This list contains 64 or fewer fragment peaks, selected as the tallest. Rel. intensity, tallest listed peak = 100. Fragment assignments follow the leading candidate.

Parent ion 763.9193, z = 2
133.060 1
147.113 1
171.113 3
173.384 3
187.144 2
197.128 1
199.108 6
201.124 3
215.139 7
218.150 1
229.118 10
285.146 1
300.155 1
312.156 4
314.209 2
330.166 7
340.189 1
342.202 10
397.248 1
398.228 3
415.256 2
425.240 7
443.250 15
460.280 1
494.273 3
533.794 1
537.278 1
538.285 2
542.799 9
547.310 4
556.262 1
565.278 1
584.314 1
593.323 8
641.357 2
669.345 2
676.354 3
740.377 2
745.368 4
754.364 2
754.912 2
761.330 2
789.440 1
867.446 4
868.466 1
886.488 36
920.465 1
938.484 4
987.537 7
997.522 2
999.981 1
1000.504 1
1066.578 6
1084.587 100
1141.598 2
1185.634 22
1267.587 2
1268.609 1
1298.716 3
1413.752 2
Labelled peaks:
ion	m/z
y10	1084.587
y8	886.488
y11	1185.634
b4	443.250
b2	229.118
b3	342.202
y10^2+	542.799
y11^2+	593.323
N(deam)IT internal	330.166
y9	987.537
IT internal	215.139
b4-H2O	425.240
y10-H2O	1066.578
TP internal	199.108
y5	547.310
N(deam)IT-H2O internal	312.156
a2	201.124
y12	1298.716
y6	676.354
TP-CO internal	171.113
y9^2+	494.273
PLESQ(deam)L internal	669.345
IT-CO internal	187.144
a4	415.256
prec-H2O^2+	754.912
PTPLE internal	538.285
a3	314.209
b6	641.357
y13	1413.752
y11-H2O^2+	584.314
PLE internal	340.189
y10-H2O^2+	533.794
y1	147.113
y7	789.440
y4	460.280
TPT internal	300.155
PLESQ(deam) internal	556.262
y2	218.150
IT-H2O internal	197.128
Top hit: LN(deam)ITPTPLESQ(deam)LAK
Posterior probability: 0.99
PTMs: deamidation on N2 and deamidation on Q11
Formula: C68H115N15O24
Mass error: +0.1 ppm
Backbone bonds with an ion: 12 of 13
Protein match: Foldase protein PrsA (prsA, A0A0D8FUV8)
Location: 96-109

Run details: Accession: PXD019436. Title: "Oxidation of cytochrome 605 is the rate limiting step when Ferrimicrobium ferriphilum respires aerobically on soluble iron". The sample is from Ferrimicrobium acidiphilum DSM 19497. Conditions of this sample: strain: DSM 19497; material: cells. The digest was prepared with trypsin. The measurements used Orbitrap Fusion as the mass spectrometer and HCD for fragmentation.